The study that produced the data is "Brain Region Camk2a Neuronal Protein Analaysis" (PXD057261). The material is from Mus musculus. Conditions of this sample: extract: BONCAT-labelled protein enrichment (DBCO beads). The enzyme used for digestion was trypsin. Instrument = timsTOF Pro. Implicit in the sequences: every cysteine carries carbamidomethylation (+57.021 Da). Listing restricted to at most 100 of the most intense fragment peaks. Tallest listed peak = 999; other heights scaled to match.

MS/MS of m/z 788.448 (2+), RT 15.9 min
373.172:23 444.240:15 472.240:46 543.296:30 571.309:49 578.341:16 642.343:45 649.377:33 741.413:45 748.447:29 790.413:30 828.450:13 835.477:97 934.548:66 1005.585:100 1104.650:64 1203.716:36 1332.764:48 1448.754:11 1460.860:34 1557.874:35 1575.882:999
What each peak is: y5 = 578.341; y6 +A = 649.377; y7 +V = 748.447; y8 +S = 835.477; y9 +V = 934.548; y10 +A = 1005.585; y11 +V = 1104.650; y12 +V = 1203.716; y13 +E = 1332.764; y14 +K = 1460.860; b3 +DKE = 373.172; b4 +V = 472.240; b5 +V = 571.309; b6 +A = 642.343; b7 +V = 741.413; b8 +S = 828.450; p = 1575.882
Best hit: DKEVVAVSVAGAFRK [very strong]
Monoisotopic mass: 1574.8780 Da
Intensity explained: 94%
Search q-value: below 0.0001
Protein: Atlastin-1 (Atl1, Q8BH66)
Protein positions: 64-78
Species: Mus musculus
Measured neutral mass: 1574.881 Da
Residues whose order the peaks leave open: G11-K15